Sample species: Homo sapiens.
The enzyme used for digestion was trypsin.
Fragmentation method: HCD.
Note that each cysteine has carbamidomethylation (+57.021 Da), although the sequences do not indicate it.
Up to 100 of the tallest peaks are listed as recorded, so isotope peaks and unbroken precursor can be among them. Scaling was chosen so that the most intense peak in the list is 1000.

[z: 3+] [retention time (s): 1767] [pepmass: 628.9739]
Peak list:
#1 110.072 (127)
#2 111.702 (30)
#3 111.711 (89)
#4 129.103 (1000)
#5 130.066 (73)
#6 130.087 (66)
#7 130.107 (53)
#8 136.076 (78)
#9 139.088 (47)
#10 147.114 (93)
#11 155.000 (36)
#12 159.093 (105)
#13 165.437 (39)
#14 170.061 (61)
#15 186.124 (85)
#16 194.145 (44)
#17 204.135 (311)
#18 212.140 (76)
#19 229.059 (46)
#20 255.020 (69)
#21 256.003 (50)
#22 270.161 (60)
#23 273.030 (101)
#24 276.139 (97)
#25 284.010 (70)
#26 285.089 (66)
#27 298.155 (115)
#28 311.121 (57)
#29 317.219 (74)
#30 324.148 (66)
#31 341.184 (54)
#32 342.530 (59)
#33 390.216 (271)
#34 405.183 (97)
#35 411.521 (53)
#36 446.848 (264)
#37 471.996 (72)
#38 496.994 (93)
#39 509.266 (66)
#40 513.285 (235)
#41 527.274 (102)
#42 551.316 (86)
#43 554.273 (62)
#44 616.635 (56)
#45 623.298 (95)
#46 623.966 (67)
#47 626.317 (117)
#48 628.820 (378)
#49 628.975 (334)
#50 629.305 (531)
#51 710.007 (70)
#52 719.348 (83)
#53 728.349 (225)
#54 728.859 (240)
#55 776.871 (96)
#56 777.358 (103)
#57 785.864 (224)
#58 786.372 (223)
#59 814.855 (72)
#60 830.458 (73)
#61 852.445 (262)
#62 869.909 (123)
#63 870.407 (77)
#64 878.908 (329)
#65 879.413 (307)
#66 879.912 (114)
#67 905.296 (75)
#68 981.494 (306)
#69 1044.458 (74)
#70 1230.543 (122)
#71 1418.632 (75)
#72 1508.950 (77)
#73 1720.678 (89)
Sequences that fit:
1. KWDADEDVDRKHWGK - confident
PTMs: none
Chemical formula: C83H121N25O26
Share of listed intensity explained: 58%
Protein match: Glucose-induced degradation protein 4 homolog (GID4, Q8IVV7)
Position in protein: 190-204
Taxon: Homo sapiens
Neutral mass: 1883.900 Da
Matched peaks:
110.072  immonium H
129.103  y1-H2O
130.087  y1-NH3
130.107  y1-H2O isotope
147.114  y1
159.093  immonium W
186.124  y2-H2O
204.135  y2
298.155  b2-NH3
390.216  y3
509.266  y4-H2O
513.285  y8 2+
527.274  y4
623.298  precursor-NH3 3+
626.317  y10-H2O 2+
628.975  precursor 3+
629.305  precursor 3+ isotope
719.348  y12-H2O 2+
728.349  y12 2+
776.871  y13-H2O 2+
777.358  y13-NH3 2+
785.864  y13 2+
786.372  y13 2+ isotope
869.909  b14 2+
870.407  b14 2+ isotope
878.908  y14 2+
879.413  y14 2+ isotope
879.912  y14 2+ 2nd isotope
1230.543  b10